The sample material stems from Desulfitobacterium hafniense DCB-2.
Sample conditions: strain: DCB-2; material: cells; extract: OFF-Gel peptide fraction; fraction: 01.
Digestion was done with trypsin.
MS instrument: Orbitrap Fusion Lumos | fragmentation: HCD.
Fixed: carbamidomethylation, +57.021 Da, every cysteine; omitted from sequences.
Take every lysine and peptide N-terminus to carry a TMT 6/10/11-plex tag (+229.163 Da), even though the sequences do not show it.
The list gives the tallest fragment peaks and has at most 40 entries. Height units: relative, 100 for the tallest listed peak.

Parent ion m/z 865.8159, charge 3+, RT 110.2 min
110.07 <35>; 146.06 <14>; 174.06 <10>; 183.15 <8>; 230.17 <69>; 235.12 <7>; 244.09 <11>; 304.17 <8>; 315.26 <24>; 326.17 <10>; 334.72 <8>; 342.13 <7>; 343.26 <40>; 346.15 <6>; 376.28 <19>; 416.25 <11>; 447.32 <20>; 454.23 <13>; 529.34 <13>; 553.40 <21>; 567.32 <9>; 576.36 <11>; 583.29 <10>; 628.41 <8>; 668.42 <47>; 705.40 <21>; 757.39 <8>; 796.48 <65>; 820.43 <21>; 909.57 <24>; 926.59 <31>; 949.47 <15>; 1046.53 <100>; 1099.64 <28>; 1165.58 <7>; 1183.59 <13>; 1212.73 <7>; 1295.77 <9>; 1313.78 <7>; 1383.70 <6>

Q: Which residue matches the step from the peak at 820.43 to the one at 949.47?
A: A difference of 129.04 is observed; it matches glutamate (E), residue mass 129.04.

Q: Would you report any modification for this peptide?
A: Yes. Modification list: oxidation to kynurenine on W7.

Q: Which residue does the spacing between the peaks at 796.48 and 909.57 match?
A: The match is leucine or isoleucine (L/I): gap 113.09, residue mass 113.08.

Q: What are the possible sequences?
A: LPIDQLW(+3.99)ITVHPEDEEAK
Reliability: high
Alternative assignments: none close

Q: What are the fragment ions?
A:
| m/z | ion |
|---|---|
| 376.28 | y1 |
| 447.32 | y2 |
| 576.36 | y3 |
| 705.40 | y4 |
| 820.43 | y5 |
| 949.47 | y6 |
| 1046.53 | y7 |
| 1183.59 | y8 |
| 1383.70 | y10 |
| 343.26 | b1 |
| 553.40 | b3 |
| 668.42 | b4 |
| 796.48 | b5 |
| 909.57 | b6 |
| 1099.64 | b7 |
| 1212.73 | b8 |
| 1313.78 | b9 |
| 1165.58 | y8-H2O |
| 583.29 | y8-H2O++ |
| 1295.77 | b9-H2O |
| 315.26 | a1 |
| 235.12 | internal-HP |
| 244.09 | internal-DQ |
| 304.17 | internal-LW(+3.99) |
| 326.17 | internal-PID |
| 342.13 | internal-PED |
| 454.23 | internal-PIDQ |
| 567.32 | internal-PIDQL |
| 757.39 | internal-PIDQLW(+3.99) |
| 110.07 | Imm-H |
| 230.17 | intact tag |

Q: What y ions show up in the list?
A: y1, y2, y3, y4, y5, y6, y7, y8 and y10.

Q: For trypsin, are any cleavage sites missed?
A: Count: 0.